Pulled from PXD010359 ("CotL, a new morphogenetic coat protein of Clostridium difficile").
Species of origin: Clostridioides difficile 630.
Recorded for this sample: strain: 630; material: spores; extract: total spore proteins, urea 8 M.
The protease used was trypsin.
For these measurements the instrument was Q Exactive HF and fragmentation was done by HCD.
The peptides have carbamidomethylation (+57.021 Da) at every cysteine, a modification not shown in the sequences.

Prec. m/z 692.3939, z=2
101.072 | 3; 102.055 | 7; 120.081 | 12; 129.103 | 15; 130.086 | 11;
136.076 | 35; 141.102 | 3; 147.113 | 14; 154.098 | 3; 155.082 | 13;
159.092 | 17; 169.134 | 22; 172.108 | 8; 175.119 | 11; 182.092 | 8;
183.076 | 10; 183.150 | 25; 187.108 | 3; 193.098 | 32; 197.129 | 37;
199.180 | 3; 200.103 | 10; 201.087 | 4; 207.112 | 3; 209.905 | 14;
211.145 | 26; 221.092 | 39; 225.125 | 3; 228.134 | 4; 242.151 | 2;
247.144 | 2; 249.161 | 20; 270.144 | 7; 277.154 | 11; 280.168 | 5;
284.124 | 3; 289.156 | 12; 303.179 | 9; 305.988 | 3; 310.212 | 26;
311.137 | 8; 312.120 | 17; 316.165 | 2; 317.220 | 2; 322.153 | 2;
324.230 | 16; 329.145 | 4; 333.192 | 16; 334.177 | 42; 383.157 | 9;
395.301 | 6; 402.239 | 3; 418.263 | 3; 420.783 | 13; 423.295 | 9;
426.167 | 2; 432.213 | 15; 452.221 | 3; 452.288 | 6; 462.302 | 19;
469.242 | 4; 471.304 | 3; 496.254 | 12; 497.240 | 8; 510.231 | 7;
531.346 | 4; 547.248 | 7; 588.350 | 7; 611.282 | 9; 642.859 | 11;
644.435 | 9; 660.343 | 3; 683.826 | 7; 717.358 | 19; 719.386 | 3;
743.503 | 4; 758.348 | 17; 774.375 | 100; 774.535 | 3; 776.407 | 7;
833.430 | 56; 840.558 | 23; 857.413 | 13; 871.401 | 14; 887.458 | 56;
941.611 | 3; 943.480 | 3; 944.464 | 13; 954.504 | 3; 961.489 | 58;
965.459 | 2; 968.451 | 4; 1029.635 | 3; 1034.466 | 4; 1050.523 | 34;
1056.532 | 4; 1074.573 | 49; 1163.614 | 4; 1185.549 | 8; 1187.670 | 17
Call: VPIIQGGMGVGISR
Confidence in the match: 0.99
Competing matches: none
Chemical formula: C60H106N18O17S
Monoisotopic mass: 1382.7704 Da
Precursor error: +2.1 ppm
Matched intensity: 26%
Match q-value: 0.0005
From protein: Probable nitronate monooxygenase (CD630_21200, Q185Q7)
Organism: Clostridioides difficile
Assignments: 961.489 [y(10)+] | 833.430 [y(9)+] | 1074.573 [y(11)+] | 197.129 [b(2)+] | 310.212 [b(3)+] | 169.134 [a(2)+] | 324.230 [int PII] | 944.464 [y(10)-NH3+] | 642.859 [y(13)++] | 175.119 [y(1)+] | 423.295 [b(4)+] | 776.407 [y(8)+] | 588.350 [y(6)+] | 452.288 [int PIIQ] | 395.301 [a(4)+] | 719.386 [y(7)+] | 101.072 [Q immonium] | 943.480 [y(10)-H2O+]
Probable second peptide in the scan: GYLYIGGIDEAGR/2 at m/z 692.35, with 221.092 [b(2)+] | 303.179 [y(3)+] | 334.177 [b(3)+] | 497.240 [b(4)+] | 547.248 [y(5)+] | 774.375 [y(8)+] | 887.458 [y(9)+] | 1050.523 [y(10)+] | 1163.614 [y(11)+]